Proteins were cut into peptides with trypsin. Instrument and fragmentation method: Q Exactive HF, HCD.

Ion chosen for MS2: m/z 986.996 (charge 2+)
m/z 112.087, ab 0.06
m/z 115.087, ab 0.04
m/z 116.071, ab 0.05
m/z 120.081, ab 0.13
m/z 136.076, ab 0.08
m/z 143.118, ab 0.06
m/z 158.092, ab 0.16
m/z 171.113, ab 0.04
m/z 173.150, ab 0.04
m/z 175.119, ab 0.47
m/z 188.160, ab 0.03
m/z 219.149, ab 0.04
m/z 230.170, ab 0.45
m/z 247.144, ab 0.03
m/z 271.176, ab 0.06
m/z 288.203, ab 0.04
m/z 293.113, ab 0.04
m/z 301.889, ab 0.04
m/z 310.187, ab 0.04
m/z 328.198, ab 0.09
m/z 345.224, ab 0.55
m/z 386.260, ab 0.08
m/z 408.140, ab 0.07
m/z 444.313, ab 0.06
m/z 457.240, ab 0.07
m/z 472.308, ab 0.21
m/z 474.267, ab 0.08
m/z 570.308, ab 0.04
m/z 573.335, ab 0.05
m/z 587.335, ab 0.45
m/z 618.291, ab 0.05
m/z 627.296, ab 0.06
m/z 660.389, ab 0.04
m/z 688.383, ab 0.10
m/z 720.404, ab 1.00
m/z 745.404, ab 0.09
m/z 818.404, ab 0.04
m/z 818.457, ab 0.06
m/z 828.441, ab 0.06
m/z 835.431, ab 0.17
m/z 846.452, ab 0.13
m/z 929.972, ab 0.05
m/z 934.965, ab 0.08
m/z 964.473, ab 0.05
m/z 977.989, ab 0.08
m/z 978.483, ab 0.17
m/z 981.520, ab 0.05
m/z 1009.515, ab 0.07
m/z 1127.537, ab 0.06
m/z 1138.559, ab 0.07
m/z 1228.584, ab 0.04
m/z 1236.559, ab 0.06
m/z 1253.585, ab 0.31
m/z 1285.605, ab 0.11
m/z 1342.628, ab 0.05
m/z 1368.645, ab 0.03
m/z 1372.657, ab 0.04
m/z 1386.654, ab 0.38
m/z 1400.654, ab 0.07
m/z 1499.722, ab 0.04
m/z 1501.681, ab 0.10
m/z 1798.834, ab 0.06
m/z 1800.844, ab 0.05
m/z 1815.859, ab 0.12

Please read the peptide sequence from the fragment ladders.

The neutral mass is 1971.977 Da for the 2+ precursor at m/z 986.996.

y ladder, starting at 19.018 for water plus a proton, read from the C-terminus:
y1 175.119: +156.101 = R
y2 288.203: +113.084 = L/I
y3 345.224: +57.021 = G
y4 474.267: +129.043 = E
y5 573.335: +99.068 = V
y6 720.404: +147.069 = F
y7 835.431: +115.027 = D
y8 964.473: +129.042 = E
y9 1127.537: +163.064 = Y
y10 1228.584: +101.047 = T
y11 1285.605: +57.021 = G
y12 1386.654: +101.049 = T
y13 1501.681: +115.027 = D
Remaining mass between the last y ion and MH+: 471.30 = a mass that would fit K(+229.16) + N

b series, reading in from the N-terminus, initial value a proton (1.007):
b2 472.308: +471.301 = a mass that would fit K(+229.16) + N
b3 587.335: +115.027 = D
b4 688.383: +101.048 = T
b5 745.404: +57.021 = G
b6 846.452: +101.048 = T
b7 1009.515: +163.063 = Y
b8 1138.559: +129.044 = E
b9 1253.585: +115.026 = D
b10 1400.654: +147.069 = F
b11 1499.722: +99.068 = V

Combined: <gap 471.301>DTGTYEDFVEGLR. These steps give only the mass of each gap. Each L may be isoleucine.

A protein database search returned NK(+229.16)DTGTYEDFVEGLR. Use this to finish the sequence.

NK(+229.16) accounts for the 471.301 gap (calc. 471.301).
Calculated mass 1971.974 Da; observed 1971.977 Da.

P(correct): 99%
Ions assigned: 175.119 = y1; 288.203 = y2; 345.224 = y3; 474.267 = y4; 573.335 = y5; 720.404 = y6; 835.431 = y7; 964.473 = y8; 1127.537 = y9; 1228.584 = y10; 1285.605 = y11; 1386.654 = y12; 1501.681 = y13; 929.972 = y14(2+); 472.308 = b2; 587.335 = b3; 688.383 = b4; 745.404 = b5; 846.452 = b6; 1009.515 = b7; 1138.559 = b8; 1253.585 = b9; 627.296 = b9(2+); 1400.654 = b10; 1499.722 = b11; 158.092 = y1-NH3; 271.176 = y2-NH3; 328.198 = y3-NH3; 457.240 = y4-NH3; 818.404 = y7-NH3; 1368.645 = y12-H2O; 570.308 = b3-NH3; 828.441 = b6-H2O; 1236.559 = b9-NH3; 618.291 = b9-H2O(2+); 444.313 = a2; 660.389 = a4; 818.457 = a6; 981.520 = a7; 1372.657 = a10; 977.989 = p-H2O(2+); 978.483 = p-NH3(2+); 143.118 = int. GL-CO; 171.113 = int. GL; 219.149 = int. FV-CO; 247.144 = int. FV; 293.113 = int. YE; 408.140 = int. YED; 112.087 = R-NH3 immonium; 120.081 = F immonium; 136.076 = Y immonium; 230.170 = whole tag